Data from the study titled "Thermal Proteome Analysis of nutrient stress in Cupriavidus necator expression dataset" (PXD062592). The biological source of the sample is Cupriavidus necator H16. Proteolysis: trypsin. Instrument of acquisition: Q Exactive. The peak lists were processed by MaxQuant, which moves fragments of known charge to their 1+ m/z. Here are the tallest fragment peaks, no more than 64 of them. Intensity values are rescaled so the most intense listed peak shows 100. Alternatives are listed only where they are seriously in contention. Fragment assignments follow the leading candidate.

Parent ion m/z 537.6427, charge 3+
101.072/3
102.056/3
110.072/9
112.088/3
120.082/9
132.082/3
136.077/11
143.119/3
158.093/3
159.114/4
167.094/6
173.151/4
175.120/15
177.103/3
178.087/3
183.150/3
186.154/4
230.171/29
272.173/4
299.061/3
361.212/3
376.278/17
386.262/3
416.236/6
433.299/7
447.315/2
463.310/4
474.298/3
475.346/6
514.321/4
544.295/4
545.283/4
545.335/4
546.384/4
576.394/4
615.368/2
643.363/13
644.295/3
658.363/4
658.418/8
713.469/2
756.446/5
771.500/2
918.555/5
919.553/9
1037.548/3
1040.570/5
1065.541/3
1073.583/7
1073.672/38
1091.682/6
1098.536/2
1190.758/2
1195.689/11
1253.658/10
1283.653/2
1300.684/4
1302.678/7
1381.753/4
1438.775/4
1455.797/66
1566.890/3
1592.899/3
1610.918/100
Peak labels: no assignments
First choice: no confident match
Neutral mass: 1609.906 Da